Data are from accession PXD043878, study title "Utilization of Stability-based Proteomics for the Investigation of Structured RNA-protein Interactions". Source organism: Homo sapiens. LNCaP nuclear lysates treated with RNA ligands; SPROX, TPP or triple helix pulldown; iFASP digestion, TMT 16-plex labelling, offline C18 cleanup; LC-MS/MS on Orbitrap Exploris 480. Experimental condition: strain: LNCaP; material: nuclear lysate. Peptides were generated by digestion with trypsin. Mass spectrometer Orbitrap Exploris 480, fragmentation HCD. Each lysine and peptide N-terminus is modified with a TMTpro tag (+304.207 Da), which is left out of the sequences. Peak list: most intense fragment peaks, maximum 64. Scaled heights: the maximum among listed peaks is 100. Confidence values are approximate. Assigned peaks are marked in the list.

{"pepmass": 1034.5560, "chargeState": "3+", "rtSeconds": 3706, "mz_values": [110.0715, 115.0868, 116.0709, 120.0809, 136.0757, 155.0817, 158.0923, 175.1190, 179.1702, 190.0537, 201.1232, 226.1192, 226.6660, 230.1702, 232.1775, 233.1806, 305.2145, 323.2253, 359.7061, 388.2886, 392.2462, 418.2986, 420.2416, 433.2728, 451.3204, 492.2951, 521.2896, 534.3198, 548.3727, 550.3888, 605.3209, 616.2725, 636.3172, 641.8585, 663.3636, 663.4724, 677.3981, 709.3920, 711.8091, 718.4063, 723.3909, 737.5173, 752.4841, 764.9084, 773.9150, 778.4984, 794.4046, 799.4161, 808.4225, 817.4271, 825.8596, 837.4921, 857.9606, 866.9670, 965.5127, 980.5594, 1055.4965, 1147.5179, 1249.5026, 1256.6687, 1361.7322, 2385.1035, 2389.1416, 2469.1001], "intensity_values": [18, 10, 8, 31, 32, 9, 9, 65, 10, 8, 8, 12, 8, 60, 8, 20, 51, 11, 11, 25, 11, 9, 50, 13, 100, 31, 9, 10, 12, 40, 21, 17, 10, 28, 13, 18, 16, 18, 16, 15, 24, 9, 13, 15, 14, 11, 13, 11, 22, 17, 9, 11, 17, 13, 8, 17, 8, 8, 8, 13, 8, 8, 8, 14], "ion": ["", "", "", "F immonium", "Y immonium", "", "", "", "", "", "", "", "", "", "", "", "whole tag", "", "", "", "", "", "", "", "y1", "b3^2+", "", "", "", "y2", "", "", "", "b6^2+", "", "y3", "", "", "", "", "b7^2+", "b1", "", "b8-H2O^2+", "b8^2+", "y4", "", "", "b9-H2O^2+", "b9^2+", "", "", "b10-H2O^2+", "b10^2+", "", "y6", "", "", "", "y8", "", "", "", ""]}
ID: KMDQGNYTSVLEFSDDIVK (prob. 0.99)
Elemental formula: C119[13C]21H224N26[15N]6O43S; Calculated mass: 3100.6572 Da; Precursor error: -3.6 ppm; Explained intensity: 43%; Bond coverage: 13 of 18; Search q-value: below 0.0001; Protein's organism: Homo sapiens